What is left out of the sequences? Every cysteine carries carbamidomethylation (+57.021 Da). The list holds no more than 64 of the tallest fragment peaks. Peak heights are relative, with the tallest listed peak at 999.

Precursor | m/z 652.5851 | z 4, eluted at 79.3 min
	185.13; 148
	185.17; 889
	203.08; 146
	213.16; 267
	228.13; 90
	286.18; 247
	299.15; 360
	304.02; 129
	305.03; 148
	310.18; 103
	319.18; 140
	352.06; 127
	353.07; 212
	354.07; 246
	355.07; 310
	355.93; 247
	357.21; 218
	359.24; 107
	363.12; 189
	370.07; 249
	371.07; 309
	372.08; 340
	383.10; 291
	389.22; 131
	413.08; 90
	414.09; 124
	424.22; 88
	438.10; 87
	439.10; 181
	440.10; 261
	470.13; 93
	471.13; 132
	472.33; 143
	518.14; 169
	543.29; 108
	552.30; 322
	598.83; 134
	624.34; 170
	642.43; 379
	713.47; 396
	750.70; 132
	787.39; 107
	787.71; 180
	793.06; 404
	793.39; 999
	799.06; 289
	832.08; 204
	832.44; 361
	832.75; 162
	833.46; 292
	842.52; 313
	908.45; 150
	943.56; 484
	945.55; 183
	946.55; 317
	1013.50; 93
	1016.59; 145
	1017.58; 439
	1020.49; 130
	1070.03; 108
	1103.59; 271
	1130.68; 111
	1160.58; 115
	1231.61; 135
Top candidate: LVQQVSHGYNLHAFQNFSLNYK
ID confidence: very strong, 99%
Chemical formula: C120H175N33O33
Explained intensity: 21%
Cleavages seen: 11 of 21
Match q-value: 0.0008
Taxon: Pristionchus pacificus
Order not fixed by the main ion series: S6-H7, G8-H12, Q15-F17, S18-L19, Y21-K22
Fragment annotation:
185.17 → a2
832.44 → b8-NH3
799.06 → y20^3
213.16 → b2
832.08 → y21^3
624.34 → y5
908.45 → y15^2
1231.61 → y10
1020.49 → y17^2
1160.58 → y9
1070.03 → y18^2
310.18 → y2
1013.50 → y8
424.22 → y3

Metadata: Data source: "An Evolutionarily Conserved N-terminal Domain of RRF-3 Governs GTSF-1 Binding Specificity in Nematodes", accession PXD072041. Organisms in this study: Caenorhabditis briggsae and Pristionchus pacificus. Experimental condition: material: whole animals (gravid adults); genotype: wild type; treatment: IgG control (rabbit IgG); time: adult; extract: immunoprecipitation. Proteolytic enzyme: trypsin. The measurements used Q Exactive Plus as the mass spectrometer and HCD for fragmentation.